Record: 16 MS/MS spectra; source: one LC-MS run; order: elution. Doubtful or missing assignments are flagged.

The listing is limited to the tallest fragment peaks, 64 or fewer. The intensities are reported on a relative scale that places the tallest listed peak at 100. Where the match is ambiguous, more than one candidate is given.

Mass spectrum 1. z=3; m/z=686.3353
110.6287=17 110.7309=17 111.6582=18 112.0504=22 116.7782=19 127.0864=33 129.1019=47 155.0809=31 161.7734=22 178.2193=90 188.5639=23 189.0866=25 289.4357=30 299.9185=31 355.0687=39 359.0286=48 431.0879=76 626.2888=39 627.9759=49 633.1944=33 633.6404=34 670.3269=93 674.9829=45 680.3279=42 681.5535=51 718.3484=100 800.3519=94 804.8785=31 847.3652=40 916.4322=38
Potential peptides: unknown
Precursor neutral mass: 2055.984 Da

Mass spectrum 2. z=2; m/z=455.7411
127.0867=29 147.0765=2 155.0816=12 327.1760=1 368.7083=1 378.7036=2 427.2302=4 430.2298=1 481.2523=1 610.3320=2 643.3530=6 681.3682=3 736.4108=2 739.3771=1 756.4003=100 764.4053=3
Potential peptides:
  GPRGEIGPQ (moderate)
  GPDQPLRQ (very weak)
Another sequence also explains some of the peaks.
Precursor neutral mass: 909.468 Da
Ions assigned for the first candidate:
y7 756.4003
a2 127.0867
b2 155.0816
y8 2+ 427.2302
b8 764.4053
y7 2+ 378.7036
y1 147.0765
a8 736.4108
b6 610.3320
y7-NH3 739.3771

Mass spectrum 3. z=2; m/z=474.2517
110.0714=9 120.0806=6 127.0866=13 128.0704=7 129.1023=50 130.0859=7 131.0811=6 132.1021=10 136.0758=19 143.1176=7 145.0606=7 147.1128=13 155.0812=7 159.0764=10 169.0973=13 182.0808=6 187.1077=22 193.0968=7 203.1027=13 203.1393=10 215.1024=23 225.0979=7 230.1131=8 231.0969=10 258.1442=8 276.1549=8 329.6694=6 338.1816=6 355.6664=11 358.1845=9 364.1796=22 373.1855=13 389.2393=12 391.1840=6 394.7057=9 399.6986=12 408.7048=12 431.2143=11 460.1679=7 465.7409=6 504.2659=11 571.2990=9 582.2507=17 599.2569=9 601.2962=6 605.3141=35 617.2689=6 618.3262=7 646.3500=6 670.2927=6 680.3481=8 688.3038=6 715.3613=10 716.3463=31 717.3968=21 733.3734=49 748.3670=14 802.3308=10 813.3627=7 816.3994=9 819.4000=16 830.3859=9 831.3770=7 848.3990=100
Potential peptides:
  KAFSHSSAL (strong)
Mods: none | Calculated monoisotopic mass: 946.4872 Da | Mass error: +1.7 ppm | Cleavages seen: 7 of 8 | Precursor neutral mass: 946.489 Da | Residues whose order the peaks leave open: S4-H5
Ions assigned:
b7-H2O 2+ 364.1796
y8 819.4000
y7 748.3670
b7 2+ 373.1855
b8 2+ 408.7048
b8-H2O 2+ 399.6986
y2 203.1393
y1 132.1021
b8 816.3994
immonium H 110.0714
b5 571.2990
prec-NH3 2+ 465.7409
immonium F 120.0806
b6 2+ 329.6694
y6 601.2962

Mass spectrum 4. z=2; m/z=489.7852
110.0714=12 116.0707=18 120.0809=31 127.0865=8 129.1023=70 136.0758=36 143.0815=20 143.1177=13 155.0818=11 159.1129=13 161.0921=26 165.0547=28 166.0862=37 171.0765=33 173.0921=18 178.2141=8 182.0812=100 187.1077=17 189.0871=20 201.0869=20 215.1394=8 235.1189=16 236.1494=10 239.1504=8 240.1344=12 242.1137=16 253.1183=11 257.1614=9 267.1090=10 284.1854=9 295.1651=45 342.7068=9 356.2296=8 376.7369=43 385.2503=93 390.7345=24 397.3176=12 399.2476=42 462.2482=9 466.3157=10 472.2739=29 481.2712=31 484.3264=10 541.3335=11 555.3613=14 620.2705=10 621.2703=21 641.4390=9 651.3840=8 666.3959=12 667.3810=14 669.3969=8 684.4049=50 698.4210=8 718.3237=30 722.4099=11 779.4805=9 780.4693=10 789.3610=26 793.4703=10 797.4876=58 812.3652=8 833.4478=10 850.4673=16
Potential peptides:
  KQKVAELY (very strong)
Mods: none | Calculated monoisotopic mass: 977.5546 Da | Mass error: +1.3 ppm | Cleavages seen: 6 of 7 | Precursor neutral mass: 977.556 Da | Residues whose order the peaks leave open: K3-V4
Ions assigned:
y1 182.0812
b7 797.4876
b6 684.4049
y2 295.1651
b7 2+ 399.2476
immonium Y 136.0758
prec-NH3 2+ 481.2712
b7-NH3 2+ 390.7345
int AE 201.0869
int AE-CO 173.0921
y7 850.4673
b5 555.3613
b6-NH3 667.3810
b2-NH3 240.1344
b6-H2O 666.3959
y6 722.4099
b4-H2O 466.3157
b7-NH3 780.4693
y7-NH3 833.4478
b4 484.3264
b6 2+ 342.7068
b2 257.1614
b7-H2O 779.4805
b2-H2O 239.1504
int QKV 356.2296

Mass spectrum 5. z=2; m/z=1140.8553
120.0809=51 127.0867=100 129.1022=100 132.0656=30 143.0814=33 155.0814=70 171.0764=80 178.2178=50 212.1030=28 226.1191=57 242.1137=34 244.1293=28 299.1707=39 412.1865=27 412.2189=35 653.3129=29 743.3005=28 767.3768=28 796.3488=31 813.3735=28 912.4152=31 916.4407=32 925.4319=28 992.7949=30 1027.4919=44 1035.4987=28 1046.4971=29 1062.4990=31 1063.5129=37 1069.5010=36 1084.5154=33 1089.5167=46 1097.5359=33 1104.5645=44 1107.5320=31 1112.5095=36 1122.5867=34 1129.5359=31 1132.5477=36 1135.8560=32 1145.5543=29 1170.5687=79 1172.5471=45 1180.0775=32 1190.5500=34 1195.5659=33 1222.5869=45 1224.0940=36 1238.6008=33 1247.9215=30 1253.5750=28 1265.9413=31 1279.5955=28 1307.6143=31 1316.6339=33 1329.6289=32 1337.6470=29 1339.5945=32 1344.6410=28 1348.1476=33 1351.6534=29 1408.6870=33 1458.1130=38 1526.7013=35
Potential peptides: unidentified
Precursor neutral mass: 2279.696 Da

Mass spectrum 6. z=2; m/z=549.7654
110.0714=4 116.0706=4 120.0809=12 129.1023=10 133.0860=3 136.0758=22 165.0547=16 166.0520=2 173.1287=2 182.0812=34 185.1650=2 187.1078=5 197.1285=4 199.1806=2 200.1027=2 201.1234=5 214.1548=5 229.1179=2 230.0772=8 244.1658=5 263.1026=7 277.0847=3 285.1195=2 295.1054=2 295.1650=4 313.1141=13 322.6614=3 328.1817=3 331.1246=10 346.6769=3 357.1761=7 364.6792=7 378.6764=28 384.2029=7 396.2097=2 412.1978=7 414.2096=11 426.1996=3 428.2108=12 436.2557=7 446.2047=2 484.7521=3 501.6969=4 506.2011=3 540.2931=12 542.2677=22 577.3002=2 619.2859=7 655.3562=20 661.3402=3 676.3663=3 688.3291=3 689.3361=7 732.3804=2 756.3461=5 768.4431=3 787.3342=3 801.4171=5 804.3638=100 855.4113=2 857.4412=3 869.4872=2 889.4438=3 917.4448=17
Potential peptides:
  RAADQFDIY (strong)
Mods: none | Calculated monoisotopic mass: 1097.5142 Da | Mass error: +1.9 ppm | Cleavages seen: 5 of 8 | Precursor neutral mass: 1097.516 Da | Residues whose order the peaks leave open: R1-D4
Ions assigned:
b7 804.3638
y1 182.0812
b5 542.2677
immonium Y 136.0758
b8 917.4448
immonium F 120.0809
b4 414.2096
b6 689.3361
int FD 263.1026
int DI-CO 201.1234
y2 295.1650
a6 661.3402
b7-NH3 787.3342
int DI 229.1179

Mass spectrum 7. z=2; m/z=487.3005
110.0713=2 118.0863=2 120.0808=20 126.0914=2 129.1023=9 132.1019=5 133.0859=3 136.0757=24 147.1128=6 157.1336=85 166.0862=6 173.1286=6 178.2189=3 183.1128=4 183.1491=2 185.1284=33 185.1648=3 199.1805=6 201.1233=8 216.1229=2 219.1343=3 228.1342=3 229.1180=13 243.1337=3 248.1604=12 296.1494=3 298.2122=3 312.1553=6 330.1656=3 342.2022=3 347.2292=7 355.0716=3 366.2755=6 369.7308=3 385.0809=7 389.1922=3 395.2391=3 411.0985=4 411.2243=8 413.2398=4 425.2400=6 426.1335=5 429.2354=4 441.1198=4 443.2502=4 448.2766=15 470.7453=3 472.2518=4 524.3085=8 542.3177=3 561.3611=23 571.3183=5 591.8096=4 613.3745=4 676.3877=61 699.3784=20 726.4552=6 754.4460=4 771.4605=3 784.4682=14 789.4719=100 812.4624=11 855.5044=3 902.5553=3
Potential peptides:
  AILDISKTI (strong)
Mods: none | Calculated monoisotopic mass: 972.5855 Da | Mass error: +0.9 ppm | Cleavages seen: 6 of 8 | Precursor neutral mass: 972.586 Da | Residues whose order the peaks leave open: S6-T8
Ions assigned:
y7 789.4719
a2 157.1336
y6 676.3877
b2 185.1284
y5 561.3611
y4 448.2766
int LD 229.1180
int IS 201.1233
int IS-CO 173.1286
y1 132.1019
int IS-H2O 183.1128
b4 413.2398
int LDIS 429.2354
int ILD 342.2022
y7-H2O 771.4605
y8 902.5553
b3 298.2122
y7 2+ 395.2391

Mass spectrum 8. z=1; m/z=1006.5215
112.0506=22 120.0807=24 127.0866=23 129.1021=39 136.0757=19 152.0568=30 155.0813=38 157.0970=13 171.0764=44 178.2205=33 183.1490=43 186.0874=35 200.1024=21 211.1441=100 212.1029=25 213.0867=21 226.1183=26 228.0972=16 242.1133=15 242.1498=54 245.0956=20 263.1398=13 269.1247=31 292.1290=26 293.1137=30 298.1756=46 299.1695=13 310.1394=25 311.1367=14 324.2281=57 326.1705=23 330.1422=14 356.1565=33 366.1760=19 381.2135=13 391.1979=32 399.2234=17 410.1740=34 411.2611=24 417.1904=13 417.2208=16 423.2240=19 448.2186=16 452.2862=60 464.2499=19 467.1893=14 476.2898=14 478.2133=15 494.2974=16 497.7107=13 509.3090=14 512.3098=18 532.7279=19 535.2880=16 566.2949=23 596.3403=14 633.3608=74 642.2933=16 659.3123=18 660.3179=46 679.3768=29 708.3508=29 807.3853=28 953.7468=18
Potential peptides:
  GQTSPLLQY (strong)
Mods: none | Calculated monoisotopic mass: 1005.5131 Da | Mass error: +1.1 ppm | Cleavages seen: 4 of 8 | Precursor neutral mass: 1005.514 Da | Residues whose order the peaks leave open: G1-Q2, T3-S4, P5-L6, Q8-Y9
Ions assigned:
y5 633.3608
b2 186.0874
b4-H2O 356.1565
b7-H2O 679.3768
y2-H2O 292.1290
y2 310.1394
b6-H2O 566.2949
immonium Y 136.0757
y3 423.2240

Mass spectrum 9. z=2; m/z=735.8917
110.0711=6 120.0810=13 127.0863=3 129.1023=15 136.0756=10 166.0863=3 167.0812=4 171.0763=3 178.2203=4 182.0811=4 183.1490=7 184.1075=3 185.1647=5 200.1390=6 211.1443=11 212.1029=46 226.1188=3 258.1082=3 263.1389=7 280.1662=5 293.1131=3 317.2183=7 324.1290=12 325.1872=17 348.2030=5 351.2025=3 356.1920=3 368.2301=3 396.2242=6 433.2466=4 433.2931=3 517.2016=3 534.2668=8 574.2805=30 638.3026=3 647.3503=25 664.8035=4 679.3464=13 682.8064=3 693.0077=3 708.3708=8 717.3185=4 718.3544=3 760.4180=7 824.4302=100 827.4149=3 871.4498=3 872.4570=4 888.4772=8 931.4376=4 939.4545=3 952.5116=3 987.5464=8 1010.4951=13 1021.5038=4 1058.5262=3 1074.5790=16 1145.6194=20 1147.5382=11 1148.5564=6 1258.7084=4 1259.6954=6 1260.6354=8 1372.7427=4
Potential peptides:
  IPIHADPRLFEY (very strong)
Mods: none | Calculated monoisotopic mass: 1469.7667 Da | Mass error: +1.5 ppm | Cleavages seen: 7 of 11 | Precursor neutral mass: 1469.769 Da | Residues whose order the peaks leave open: P7-E11
Ions assigned:
y6 824.4302
y9 2+ 574.2805
b6 647.3503
y11 2+ 679.3464
y8 1010.4951
immonium F 120.0810
int HAD 324.1290
b2 211.1443
immonium Y 136.0756
y10 1260.6354
int PIHAD 534.2668
a2 183.1490
immonium H 110.0711
int PIH 348.2030
y1 182.0811
y7 939.4545
y2-H2O 293.1131

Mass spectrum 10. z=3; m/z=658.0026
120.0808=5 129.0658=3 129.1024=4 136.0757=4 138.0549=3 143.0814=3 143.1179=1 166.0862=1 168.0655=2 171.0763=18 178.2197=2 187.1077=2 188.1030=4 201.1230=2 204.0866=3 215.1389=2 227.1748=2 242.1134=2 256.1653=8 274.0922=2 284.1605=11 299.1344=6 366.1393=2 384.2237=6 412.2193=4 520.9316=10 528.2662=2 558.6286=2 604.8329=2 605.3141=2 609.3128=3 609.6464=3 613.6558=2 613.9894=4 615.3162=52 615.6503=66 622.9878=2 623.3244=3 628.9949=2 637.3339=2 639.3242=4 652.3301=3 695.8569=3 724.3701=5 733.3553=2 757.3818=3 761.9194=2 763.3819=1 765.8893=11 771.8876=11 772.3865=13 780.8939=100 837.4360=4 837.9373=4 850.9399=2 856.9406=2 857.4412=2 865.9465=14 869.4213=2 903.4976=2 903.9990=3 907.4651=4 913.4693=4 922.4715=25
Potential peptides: unknown
Precursor neutral mass: 1970.986 Da

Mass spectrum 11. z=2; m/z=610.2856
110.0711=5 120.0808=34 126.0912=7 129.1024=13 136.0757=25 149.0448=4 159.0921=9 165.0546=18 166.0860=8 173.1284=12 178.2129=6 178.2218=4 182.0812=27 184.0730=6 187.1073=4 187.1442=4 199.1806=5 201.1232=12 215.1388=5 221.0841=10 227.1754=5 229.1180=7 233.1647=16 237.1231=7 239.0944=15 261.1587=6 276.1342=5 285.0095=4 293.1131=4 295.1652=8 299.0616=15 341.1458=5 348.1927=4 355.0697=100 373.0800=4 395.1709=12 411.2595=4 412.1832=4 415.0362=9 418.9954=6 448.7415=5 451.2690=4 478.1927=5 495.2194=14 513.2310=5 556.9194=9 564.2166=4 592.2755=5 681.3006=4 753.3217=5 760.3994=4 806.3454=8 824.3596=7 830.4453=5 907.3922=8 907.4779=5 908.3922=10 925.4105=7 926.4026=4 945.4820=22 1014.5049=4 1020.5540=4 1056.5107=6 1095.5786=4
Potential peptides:
  EPWPENATLY (strong)
Mods: none | Calculated monoisotopic mass: 1218.5557 Da | Mass error: +0.8 ppm | Cleavages seen: 4 of 9 | Precursor neutral mass: 1218.557 Da | Residues whose order the peaks leave open: E1-N6
Ions assigned:
y1 182.0812
immonium Y 136.0757
b3-H2O 395.1709
b8-H2O 13C 908.3922
immonium W 159.0921
b8-H2O 907.3922
y2 295.1652
b7-H2O 806.3454
b8 925.4105
b7 824.3596
int PEN 341.1458
int PENAT 513.2310
b6 753.3217
int PENA 412.1832

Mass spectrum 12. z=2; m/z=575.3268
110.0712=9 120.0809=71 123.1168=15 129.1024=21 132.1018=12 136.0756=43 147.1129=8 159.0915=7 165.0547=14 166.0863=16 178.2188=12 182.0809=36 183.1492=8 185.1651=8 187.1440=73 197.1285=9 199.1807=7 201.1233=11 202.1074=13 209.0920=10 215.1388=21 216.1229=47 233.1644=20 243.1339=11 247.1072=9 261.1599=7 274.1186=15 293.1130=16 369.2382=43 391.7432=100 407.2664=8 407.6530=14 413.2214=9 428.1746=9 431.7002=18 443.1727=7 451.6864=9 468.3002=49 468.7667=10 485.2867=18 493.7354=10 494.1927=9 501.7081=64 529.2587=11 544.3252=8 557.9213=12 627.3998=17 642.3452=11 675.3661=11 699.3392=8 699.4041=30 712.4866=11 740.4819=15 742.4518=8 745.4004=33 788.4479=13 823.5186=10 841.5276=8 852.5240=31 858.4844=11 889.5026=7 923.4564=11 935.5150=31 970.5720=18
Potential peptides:
  TIFIMHIFK (strong)
Mods: none | Calculated monoisotopic mass: 1148.6416 Da | Mass error: -2.2 ppm | Cleavages seen: 6 of 8 | Precursor neutral mass: 1148.639 Da | Residues whose order the peaks leave open: T1-I2, I7-F8
Ions assigned:
a2 187.1440
immonium F 120.0809
y7 935.5150
b2 215.1388
y1-H2O 129.1024
y6 788.4479
int FIMH 529.2587
y5 675.3661
b2-H2O 197.1285
immonium H 110.0712
y4 544.3252
y1 147.1129
y3 407.2664

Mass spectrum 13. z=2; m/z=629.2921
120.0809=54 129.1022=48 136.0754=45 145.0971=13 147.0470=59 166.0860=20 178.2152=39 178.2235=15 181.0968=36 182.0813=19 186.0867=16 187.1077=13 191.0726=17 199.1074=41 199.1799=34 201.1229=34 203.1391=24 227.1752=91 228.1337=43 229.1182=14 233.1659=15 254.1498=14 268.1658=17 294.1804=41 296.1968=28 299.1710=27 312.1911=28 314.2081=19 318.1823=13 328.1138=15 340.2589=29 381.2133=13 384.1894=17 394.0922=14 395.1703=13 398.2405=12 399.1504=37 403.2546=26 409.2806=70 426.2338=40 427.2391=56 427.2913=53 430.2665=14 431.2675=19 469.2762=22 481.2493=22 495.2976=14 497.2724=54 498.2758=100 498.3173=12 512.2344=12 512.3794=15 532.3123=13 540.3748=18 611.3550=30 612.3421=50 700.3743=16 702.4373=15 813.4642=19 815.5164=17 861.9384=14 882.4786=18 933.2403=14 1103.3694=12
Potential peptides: no confident match
Precursor neutral mass: 1256.570 Da

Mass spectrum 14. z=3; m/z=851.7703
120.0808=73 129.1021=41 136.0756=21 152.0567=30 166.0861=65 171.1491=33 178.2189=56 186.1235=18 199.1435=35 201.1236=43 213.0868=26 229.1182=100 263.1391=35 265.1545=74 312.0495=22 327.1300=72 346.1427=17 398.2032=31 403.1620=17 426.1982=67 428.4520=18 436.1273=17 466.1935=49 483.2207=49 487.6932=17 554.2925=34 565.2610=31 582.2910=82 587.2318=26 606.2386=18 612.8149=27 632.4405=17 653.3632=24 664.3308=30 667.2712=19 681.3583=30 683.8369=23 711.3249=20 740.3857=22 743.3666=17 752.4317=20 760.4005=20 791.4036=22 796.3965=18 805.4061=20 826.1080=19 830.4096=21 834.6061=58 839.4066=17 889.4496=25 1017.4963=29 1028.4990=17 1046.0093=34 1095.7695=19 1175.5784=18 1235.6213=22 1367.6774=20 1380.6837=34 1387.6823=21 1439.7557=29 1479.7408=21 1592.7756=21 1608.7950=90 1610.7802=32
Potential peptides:
  VEFSSGLKGM(+15.99)SLNLEPDNVGVVVF (strong)
Mods: oxidation on M10 | Calculated monoisotopic mass: 2552.2832 Da | Mass error: +2.3 ppm | Cleavages seen: 8 of 23 | Precursor neutral mass: 2552.289 Da | Residues whose order the peaks leave open: V1-E2, F3-N13, P16-V19
Ions assigned:
b2 229.1182
b15 1608.7950
int PDNVGV 582.2910
y2 265.1545
immonium F 120.0808
int PDN 327.1300
int PDNV 426.1982
y1 166.0861
int PDNVG 483.2207
a2 201.1236
b20 2+ 1046.0093
b19 2+ 1017.4963
b13 2+ 683.8369
b14 2+ 740.3857
b14 1479.7408

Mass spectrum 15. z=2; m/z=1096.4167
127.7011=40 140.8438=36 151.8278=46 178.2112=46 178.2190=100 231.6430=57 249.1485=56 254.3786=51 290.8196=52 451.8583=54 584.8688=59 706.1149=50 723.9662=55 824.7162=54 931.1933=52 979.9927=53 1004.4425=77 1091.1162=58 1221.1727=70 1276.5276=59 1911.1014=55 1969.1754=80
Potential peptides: no reliable match
Precursor neutral mass: 2190.819 Da

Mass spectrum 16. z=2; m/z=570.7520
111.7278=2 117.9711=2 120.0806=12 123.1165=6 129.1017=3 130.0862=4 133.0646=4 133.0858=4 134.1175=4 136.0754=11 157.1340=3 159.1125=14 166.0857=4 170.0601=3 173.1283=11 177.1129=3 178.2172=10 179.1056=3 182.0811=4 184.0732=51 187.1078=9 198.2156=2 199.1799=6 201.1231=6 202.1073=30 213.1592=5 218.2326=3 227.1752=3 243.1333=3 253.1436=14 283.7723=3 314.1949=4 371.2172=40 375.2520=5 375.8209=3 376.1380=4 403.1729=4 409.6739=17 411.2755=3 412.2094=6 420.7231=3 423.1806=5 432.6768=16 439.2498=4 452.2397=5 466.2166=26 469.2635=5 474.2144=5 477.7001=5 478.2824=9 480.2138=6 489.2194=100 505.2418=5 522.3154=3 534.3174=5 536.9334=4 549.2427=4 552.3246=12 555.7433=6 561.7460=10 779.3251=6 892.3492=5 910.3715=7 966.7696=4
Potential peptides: unassigned
Precursor neutral mass: 1139.489 Da

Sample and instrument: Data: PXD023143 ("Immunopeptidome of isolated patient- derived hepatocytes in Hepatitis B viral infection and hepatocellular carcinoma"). Species sampled: Homo sapiens. Recorded for this sample: extract: HLA-I bound peptides (immunoprecipitation). The workflow contained no protease digestion step. Instrument: Orbitrap Fusion Lumos (fragmentation by HCD).